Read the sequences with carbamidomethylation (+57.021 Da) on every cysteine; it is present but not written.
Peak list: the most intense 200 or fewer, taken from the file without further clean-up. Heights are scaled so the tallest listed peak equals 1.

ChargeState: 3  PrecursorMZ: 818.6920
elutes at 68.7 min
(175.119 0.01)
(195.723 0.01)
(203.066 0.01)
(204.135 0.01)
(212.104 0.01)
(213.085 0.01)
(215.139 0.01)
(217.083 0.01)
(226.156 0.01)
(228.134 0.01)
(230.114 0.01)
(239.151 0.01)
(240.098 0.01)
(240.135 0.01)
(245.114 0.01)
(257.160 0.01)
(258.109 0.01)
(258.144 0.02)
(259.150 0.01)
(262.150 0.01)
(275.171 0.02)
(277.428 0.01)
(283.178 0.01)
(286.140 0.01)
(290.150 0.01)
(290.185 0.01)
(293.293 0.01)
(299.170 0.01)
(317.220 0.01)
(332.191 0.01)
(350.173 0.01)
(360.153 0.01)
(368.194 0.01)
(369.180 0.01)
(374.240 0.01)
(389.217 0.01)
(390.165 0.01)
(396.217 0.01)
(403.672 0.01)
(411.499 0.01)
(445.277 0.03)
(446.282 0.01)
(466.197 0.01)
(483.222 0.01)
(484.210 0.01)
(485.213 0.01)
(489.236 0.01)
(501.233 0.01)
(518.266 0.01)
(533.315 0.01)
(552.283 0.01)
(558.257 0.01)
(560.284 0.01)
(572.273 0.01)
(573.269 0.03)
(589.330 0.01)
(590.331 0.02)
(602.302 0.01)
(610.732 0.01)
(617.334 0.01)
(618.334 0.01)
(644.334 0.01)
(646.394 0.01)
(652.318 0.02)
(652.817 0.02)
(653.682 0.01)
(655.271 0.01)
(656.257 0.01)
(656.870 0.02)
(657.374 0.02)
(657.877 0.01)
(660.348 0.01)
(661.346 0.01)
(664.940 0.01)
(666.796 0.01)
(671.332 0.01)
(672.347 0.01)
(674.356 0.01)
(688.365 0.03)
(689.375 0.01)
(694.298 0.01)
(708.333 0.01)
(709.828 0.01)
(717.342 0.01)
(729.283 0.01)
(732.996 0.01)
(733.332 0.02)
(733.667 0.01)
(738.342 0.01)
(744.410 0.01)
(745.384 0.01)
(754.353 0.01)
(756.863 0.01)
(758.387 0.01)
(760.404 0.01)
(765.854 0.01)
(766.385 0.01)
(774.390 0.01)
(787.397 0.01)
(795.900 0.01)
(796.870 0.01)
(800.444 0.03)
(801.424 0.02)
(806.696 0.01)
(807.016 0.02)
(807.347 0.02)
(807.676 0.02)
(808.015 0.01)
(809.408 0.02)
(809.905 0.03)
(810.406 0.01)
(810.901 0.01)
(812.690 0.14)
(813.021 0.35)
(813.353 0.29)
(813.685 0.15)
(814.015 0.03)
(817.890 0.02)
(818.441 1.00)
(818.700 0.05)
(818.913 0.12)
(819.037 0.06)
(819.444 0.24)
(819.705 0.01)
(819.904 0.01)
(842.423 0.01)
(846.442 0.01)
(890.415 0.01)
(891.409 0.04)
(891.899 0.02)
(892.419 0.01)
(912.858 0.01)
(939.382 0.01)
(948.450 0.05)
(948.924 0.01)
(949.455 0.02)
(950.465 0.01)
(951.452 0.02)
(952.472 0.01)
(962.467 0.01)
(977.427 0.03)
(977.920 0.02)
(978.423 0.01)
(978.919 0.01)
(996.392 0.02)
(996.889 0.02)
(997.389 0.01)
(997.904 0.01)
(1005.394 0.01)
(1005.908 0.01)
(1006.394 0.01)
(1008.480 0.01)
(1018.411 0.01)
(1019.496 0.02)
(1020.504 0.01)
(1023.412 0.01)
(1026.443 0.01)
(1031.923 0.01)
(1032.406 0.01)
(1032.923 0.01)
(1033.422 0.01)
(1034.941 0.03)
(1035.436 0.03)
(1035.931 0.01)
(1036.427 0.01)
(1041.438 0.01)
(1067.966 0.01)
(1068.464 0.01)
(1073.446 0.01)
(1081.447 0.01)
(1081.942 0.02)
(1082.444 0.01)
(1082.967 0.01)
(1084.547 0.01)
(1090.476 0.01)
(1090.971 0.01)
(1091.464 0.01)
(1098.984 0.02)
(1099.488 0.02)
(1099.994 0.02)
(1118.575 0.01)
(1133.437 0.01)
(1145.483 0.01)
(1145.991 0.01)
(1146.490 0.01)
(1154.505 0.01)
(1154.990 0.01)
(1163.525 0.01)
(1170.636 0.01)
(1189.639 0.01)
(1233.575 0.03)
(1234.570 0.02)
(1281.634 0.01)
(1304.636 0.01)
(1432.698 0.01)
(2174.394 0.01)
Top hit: QEKDGDFSEDQSRDEQDAVQK
Chance of being right: 99%
PTMs: none
Formula: C98H152N30O44
Calculated mass: 2453.0579 Da
Error: -1.5 ppm
Backbone bonds with an ion: 13 of 20
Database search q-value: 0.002
Assigned peaks: 275.171 -> y2, 374.240 -> y3, 445.277 -> y4, 688.365 -> y6, 652.318 -> y11²⁺, 709.828 -> y12²⁺, 891.409 -> y15²⁺, 948.924 -> y16²⁺, 977.427 -> y17²⁺, 1034.941 -> y18²⁺, 1098.984 -> y19²⁺, 732.996 -> y19³⁺, 1163.525 -> y20²⁺, 258.109 -> b2, 501.233 -> b4, 558.257 -> b5, 1005.394 -> b17²⁺, 1090.476 -> b19²⁺, 1154.505 -> b20²⁺, 257.160 -> y2-H2O, 258.144 -> y2-NH3, 671.332 -> y6-NH3, 765.854 -> y13-NH3²⁺, 1026.443 -> y18-NH3²⁺, 1154.990 -> y20-NH3²⁺, 240.098 -> b2-H2O, 368.194 -> b3-H2O, 369.180 -> b3-NH3, 483.222 -> b4-H2O, 484.210 -> b4-NH3, 655.271 -> b6-H2O, 656.257 -> b6-NH3, 1018.411 -> b9-H2O, 1133.437 -> b10-H2O, 939.382 -> b16-NH3²⁺, 996.392 -> b17-H2O²⁺, 1031.923 -> b18-H2O²⁺, 1032.406 -> b18-NH3²⁺, 1081.447 -> b19-H2O²⁺, 1145.483 -> b20-H2O²⁺, 1145.991 -> b20-NH3²⁺, 230.114 -> a2, 812.690 -> p-H2O³⁺, 813.021 -> p-NH3³⁺, 818.700 -> p³⁺, 217.083 -> internal SE, 228.134 -> internal VQ, 286.140 -> internal DAV, 299.170 -> internal AVQ, 446.282 -> y4 isotope, 485.213 -> b4-NH3 isotope, 652.817 -> y11²⁺ isotope, 733.332 -> y19³⁺ isotope, 733.667 -> y19³⁺ 2nd isotope, 813.353 -> p-NH3³⁺ isotope, 813.685 -> p-NH3³⁺ 2nd isotope, 814.015 -> p-NH3³⁺ 3rd isotope, 819.037 -> p³⁺ isotope, 996.889 -> b17-H2O²⁺ isotope, 997.389 -> b17-H2O²⁺ 2nd isotope, 1035.436 -> y18²⁺ isotope, 1035.931 -> y18²⁺ 2nd isotope, 1036.427 -> y18²⁺ 3rd isotope, 1081.942 -> b19-H2O²⁺ isotope, 1082.444 -> b19-H2O²⁺ 2nd isotope, 1090.971 -> b19²⁺ isotope, 1091.464 -> b19²⁺ 2nd isotope, 1099.488 -> y19²⁺ isotope, 1099.994 -> y19²⁺ 2nd isotope, 1146.490 -> b20-NH3²⁺ isotope

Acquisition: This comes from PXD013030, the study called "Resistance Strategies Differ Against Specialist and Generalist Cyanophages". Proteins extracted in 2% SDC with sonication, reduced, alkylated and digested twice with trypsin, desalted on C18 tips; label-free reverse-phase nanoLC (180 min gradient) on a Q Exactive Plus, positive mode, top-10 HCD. Sample conditions: organism: Synechococcus; treatment: cyanophage infection. Digestion of the proteins employed trypsin. Spectra were acquired by HCD fragmentation.